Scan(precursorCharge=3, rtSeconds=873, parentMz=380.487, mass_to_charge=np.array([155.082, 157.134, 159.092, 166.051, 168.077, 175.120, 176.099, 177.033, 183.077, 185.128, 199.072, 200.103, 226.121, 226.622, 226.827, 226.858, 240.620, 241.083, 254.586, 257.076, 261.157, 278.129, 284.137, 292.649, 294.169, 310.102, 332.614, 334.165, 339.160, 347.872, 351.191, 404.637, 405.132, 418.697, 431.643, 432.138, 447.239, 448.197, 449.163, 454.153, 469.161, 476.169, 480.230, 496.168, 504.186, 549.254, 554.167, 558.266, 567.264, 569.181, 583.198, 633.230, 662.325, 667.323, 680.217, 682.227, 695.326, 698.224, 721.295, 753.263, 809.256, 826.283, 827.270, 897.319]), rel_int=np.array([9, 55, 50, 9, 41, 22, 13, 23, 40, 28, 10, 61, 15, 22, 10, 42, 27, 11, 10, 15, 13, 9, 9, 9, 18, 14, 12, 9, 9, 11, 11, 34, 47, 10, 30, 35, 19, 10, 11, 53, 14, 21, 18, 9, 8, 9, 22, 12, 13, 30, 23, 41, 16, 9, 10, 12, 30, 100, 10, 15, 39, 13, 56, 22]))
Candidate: IAQEDC(+305.07)R
Conf.: 90%
Modifications: glutathionylation on C6; Chemical formula: C42H70N14O19S2; Explained intensity: 27%; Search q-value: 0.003; Source protein: Adenylate kinase (adk, P69442); Residues: 72-78; Organism: Escherichia coli; Measured neutral mass: 1138.439 Da; Residues whose order the peaks leave open: I1-A2
Matched peaks:
698.22	y(3)+
827.27	y(4)+
157.13	a(2)+
405.13	y(4)-H2O++
809.26	y(4)-H2O+
185.13	b(2)+
583.20	y(2)+
175.12	y(1)+
469.16	y(5)-H2O++
680.22	y(3)-H2O+

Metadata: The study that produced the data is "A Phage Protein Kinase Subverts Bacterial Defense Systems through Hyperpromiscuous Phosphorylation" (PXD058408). Sample origin: Escherichia coli. Sample details: material: cells. Protease: trypsin. The data were collected using HCD fragmentation.